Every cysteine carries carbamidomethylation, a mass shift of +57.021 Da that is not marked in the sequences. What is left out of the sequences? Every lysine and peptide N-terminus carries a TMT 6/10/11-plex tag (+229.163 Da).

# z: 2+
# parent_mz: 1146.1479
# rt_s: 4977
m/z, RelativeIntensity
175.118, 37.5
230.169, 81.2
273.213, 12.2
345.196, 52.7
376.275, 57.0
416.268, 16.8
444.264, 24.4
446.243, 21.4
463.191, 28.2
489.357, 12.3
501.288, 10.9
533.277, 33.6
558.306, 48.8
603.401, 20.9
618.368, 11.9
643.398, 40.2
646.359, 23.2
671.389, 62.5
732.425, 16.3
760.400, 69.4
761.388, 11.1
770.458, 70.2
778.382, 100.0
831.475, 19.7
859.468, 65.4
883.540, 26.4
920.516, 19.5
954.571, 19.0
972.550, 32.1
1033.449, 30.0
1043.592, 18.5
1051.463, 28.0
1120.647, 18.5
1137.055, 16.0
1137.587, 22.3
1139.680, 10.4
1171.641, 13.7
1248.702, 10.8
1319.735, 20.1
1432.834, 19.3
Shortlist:
- SESINVIAQSLSTENIK, 99%
PTMs: only the fixed ones
Monoisotopic mass: 2290.2786 Da
Explained intensity: 45%
Bond coverage: 12 of 16
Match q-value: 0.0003
Cleavage: one end was not made by the enzyme
Order taken from the database: S1-E2, S10-L11, S12-E14
Annotation:
  230.169 tag ion
  376.275 y1
  446.243 b2
  489.357 y2
  533.277 b3
  603.401 y3
  618.368 a4
  646.359 b4
  760.400 b5
  831.475 a6
  859.468 b6
  920.516 y6
  972.550 b7
  1043.592 b8
  1120.647 y8
  1171.641 b9
  1248.702 y9
  1319.735 y10
  1432.834 y11

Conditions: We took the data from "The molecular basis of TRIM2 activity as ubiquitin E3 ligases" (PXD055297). The study's record names Homo sapiens and Mus musculus. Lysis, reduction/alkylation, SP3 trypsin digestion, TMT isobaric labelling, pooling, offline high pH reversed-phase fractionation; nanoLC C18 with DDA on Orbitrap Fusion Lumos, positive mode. Conditions of this sample: method: TMT isobaric labelling, high pH reversed-phase fractionation, nanoLC-MS/MS DDA; fraction: fraction 3. Digestion was done with trypsin. These are HCD spectra.